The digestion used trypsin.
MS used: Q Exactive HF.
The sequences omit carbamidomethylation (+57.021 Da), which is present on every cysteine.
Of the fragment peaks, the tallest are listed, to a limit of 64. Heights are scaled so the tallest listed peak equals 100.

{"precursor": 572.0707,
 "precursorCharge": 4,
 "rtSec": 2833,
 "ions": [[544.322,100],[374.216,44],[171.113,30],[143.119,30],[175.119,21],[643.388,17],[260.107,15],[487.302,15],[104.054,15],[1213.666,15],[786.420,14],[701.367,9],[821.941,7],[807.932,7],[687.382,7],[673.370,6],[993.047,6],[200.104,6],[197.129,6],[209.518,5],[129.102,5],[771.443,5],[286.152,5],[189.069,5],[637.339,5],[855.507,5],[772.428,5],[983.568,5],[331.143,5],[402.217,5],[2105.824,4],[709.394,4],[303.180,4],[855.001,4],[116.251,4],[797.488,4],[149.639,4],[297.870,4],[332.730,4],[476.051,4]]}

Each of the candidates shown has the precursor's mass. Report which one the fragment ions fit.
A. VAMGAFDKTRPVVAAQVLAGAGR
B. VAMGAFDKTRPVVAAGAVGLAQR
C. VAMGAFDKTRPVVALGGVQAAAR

The answer is B. Matched b and y ions per candidate: 10 for A, 13 for B and 5 for C.

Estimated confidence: almost certain
Identified fragments: [(175.119, "y(1)"), (303.180, "y(2)"), (374.216, "y(3)"), (487.302, "y(4)"), (544.322, "y(5)"), (643.388, "y(6)"), (771.443, "y(8)"), (797.488, "y(16)++"), (855.001, "y(17)++"), (171.113, "b(2)"), (637.339, "b(12)++"), (786.420, "b(16)++"), (821.941, "b(17)++"), (286.152, "y(2)-NH3"), (983.568, "y(20)-H2O++"), (143.119, "a(2)"), (189.069, "internal MG"), (197.129, "internal PV"), (200.104, "internal AQ"), (260.107, "internal AMG"), (331.143, "internal AMGA"), (104.054, "M immonium"), (855.507, "y(17)++ iso1")]